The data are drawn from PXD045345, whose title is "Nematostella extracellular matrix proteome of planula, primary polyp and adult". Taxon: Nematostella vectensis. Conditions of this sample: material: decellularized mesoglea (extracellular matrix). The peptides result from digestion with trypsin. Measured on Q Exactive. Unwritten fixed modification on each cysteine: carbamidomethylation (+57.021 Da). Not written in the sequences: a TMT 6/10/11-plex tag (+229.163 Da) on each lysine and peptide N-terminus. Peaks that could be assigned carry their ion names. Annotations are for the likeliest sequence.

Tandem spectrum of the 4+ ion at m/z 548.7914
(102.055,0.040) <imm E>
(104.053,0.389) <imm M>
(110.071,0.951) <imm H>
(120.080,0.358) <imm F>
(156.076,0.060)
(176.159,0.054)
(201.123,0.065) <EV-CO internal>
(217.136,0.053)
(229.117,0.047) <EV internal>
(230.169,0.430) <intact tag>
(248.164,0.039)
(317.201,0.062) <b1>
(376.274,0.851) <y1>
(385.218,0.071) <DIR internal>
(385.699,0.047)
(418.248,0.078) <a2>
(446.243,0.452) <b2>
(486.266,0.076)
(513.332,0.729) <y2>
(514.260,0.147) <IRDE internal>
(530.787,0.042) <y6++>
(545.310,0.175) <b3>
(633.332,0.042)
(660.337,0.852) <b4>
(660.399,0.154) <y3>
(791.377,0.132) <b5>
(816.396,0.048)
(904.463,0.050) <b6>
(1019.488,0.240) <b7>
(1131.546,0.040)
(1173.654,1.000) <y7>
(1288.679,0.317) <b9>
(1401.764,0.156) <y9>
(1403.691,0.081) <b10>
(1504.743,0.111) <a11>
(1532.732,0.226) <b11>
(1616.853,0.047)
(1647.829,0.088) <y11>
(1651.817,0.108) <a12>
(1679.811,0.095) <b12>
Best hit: SEVDMLDIRDEFHK (prob. 0.99)
Calculated monoisotopic mass: 2191.1349 Da; Matched intensity: 94%